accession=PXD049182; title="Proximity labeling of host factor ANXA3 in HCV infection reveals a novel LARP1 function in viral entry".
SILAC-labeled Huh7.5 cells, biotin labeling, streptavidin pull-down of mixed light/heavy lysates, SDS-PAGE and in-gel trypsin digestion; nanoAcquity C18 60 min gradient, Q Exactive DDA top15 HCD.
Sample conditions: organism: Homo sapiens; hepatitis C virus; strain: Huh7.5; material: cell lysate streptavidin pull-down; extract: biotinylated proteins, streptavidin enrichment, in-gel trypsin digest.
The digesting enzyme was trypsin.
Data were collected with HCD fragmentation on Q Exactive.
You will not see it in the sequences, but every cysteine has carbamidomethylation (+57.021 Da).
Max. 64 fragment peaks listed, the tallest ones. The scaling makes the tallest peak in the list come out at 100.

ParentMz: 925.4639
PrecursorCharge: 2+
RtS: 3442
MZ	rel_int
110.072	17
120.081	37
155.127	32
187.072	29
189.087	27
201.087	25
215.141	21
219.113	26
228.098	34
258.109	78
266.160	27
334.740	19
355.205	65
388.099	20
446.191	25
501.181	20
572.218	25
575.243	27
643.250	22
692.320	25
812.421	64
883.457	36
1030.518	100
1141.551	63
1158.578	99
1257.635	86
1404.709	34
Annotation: y9+ 1030.518 | y10+ 1158.578 | y11+ 1257.635 | int QE 258.109 | y3+ 355.205 | y7+ 812.421 | y10-NH3+ 1141.551 | imm(F) 120.081 | y8+ 883.457 | y12+ 1404.709 | b3-H2O+ 228.098 | y1+ 155.127 | int GE 187.072 | y2-H2O+ 266.160 | b2+ 189.087 | b6-H2O+ 575.243 | int AF 219.113 | b7+ 692.320 | int EA 201.087 | b5+ 446.191
Best hit: STGEAFVQFASQEIAEK[Label:13C(6)15N(2)]
Certainty: 0.99
Mods: a heavy SILAC label on K17
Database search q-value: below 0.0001
Neutral mass: 1848.913 Da